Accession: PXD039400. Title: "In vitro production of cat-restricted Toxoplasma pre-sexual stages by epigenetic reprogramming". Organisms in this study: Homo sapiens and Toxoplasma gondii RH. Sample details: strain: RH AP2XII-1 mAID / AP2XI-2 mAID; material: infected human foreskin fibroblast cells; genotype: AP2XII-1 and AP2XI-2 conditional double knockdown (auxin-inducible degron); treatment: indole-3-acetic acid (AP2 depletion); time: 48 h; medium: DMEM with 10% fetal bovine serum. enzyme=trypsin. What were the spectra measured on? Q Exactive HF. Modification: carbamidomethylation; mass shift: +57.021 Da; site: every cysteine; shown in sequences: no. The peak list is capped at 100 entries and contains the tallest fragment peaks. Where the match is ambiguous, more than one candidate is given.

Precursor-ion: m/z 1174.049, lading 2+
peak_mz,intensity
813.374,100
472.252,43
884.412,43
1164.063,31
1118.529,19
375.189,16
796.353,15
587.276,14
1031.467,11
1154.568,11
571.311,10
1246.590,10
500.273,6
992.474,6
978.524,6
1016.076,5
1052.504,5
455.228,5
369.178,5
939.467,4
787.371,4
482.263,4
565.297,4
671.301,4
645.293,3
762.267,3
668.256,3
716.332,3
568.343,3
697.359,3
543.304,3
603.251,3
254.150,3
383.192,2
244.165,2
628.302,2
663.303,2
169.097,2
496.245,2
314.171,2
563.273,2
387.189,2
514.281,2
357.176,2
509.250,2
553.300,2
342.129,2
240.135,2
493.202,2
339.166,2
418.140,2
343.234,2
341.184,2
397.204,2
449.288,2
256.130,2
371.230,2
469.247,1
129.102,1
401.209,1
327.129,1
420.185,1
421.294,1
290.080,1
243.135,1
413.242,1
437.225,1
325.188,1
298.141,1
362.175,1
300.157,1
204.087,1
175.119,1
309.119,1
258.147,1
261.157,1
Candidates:
  LSAVELACEQQSFAPEDPNNK (prob. 90%)
  LSAVEALCEQQSFAPEDPNNK (prob. 5%)
The peaks leave doubt about the order of one residue pair.
Formula: C99H155N27O37S
Theoretical neutral mass: 2346.0798 Da
Explained intensity: 64%
Backbone bonds with an ion: 11 of 20
Protein: SAG-related sequence SRS38D (TGRH88_010870, A0A7J6KBV0)
Residues: 104-124
Precursor neutral mass: 2346.083 Da
Fragment assignments (best match):
* 129.102 = y1-H2O
* 169.097 = int(AP)
* 240.135 = int(SAV-H2O)
* 243.135 = int(EL)
* 244.165 = a3
* 254.150 = b3-H2O
* 258.147 = int(SAV)
* 261.157 = y2
* 290.080 = int(CE)
* 298.141 = int(APE)
* 300.157 = int(AVE)
* 314.171 = int(ELA)
* 327.129 = int(DPN)
* 342.129 = int(PED)
* 343.234 = a4
* 371.230 = b4
* 387.189 = int(SAVE)
* 413.242 = int(AVEL)
* 418.140 = int(CEQ)
* 455.228 = y4-NH3
* 472.252 = y4
* 482.263 = b5-H2O
* 500.273 = b5
* 587.276 = y5
* 716.332 = y6
* 796.353 = y7-NH3
* 813.374 = y7
* 884.412 = y8
* 1031.467 = y9
* 1118.529 = y10
* 1246.590 = y11